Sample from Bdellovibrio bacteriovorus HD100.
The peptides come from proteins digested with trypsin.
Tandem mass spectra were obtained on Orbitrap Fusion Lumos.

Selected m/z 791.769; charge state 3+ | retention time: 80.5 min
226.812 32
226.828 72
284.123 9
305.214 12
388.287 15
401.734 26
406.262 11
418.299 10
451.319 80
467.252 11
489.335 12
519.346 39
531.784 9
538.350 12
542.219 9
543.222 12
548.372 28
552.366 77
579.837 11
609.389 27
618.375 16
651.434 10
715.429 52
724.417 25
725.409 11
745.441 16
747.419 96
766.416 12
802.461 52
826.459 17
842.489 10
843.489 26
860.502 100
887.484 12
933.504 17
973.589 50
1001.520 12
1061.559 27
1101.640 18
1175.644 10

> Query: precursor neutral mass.
Using (m/z − 1.00728) × 3, the mass is 2372.285 Da.

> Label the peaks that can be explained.
451.319 -> y1+ +K[TMTpro] | 552.366 -> y2+ +T | 609.389 -> y3+ +G | 724.417 -> y4+ +D | 887.484 -> y5+ +Y | 1001.520 -> y6+ +N | 406.262 -> b1+ +[TMTpro]-T | 519.346 -> b2+ +L | 745.441 -> b4+ +PE | 802.461 -> b5+ +G | 933.504 -> b6+ +M | 1061.559 -> b7+ +Q | 284.123 -> int PEG | 543.222 -> int PEGMQ | 305.214 -> tag ion

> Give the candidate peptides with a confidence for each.
[TMTpro]-TLPEGMQIVVNYDGTK[TMTpro] (confident, 99%)